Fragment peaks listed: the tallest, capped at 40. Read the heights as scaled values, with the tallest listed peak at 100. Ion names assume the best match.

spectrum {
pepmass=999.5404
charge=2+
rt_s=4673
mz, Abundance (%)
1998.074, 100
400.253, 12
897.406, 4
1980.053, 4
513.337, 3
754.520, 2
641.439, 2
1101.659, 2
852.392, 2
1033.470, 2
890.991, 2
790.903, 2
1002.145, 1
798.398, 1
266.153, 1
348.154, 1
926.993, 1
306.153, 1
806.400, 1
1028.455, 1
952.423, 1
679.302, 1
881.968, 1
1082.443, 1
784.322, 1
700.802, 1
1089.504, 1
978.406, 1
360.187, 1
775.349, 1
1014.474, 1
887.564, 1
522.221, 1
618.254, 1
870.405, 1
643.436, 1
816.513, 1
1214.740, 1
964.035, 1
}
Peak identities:
m/z 400.253: y4+
m/z 513.337: y5+
m/z 641.439: y6+
m/z 754.520: y7+
m/z 784.322: b7+
m/z 790.903: b14-H2O++
m/z 881.968: y16-NH3++
m/z 897.406: b8+
m/z 1101.659: y10+
m/z 1214.740: y11+
ID: AFSSYNNIFAELKIPGVK (90%)
Modifications: none | Formula: C94H144N22O26 | Monoisotopic mass: 1997.0622 Da | Mass error: +2.0 ppm | Share of listed intensity explained: 18% | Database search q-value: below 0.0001 | Source protein: TonB-linked outer membrane protein, SusC/RagA family (SAMN05444388_11739, A0A1M5VFT2) | Measured neutral mass: 1997.066 Da | Order taken from the database: A1-N7, F9-E11, P15-K18

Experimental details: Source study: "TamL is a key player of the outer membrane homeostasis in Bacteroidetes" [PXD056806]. Sampled organism(s): Flavobacterium johnsoniae. Recorded for this sample: medium: CYE medium. The proteins were cleaved with trypsin. The spectra were recorded on timsTOF Pro.